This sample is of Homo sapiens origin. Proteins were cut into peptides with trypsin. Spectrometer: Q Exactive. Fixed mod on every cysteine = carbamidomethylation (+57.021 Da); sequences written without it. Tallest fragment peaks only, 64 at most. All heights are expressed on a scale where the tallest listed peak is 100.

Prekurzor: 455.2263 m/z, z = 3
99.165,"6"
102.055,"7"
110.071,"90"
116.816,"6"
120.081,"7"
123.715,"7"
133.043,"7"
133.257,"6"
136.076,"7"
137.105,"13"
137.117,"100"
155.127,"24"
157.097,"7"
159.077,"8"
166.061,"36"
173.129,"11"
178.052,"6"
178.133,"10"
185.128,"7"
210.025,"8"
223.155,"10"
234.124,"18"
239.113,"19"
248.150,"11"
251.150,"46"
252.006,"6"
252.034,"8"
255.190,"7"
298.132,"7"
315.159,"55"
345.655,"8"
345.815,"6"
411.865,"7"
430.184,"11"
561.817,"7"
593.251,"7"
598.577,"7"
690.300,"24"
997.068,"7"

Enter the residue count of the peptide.
The peptide has 11 residues.

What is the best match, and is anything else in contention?
IHTGEK[Label:13C(6)15N(2)]PYDCK[Label:13C(6)15N(2)]
ID confidence: firm, 99%

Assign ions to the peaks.
155.127 (y1), 315.159 (y2), 430.184 (y3), 593.251 (y4), 690.300 (y5), 345.655 (y5 2+), 251.150 (b2), 137.117 (y1-H2O), 298.132 (y2-NH3), 223.155 (a2), 159.077 (internal TG), 239.113 (internal HT), 102.055 (immonium E), 110.071 (immonium H), 133.043 (immonium C(cam)), 136.076 (immonium Y)

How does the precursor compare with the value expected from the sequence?
From the calculated m/z, 455.2264, an error of -0.2 ppm follows.

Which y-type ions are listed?
y1, y2, y3, y4 and y5.

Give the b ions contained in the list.
b2.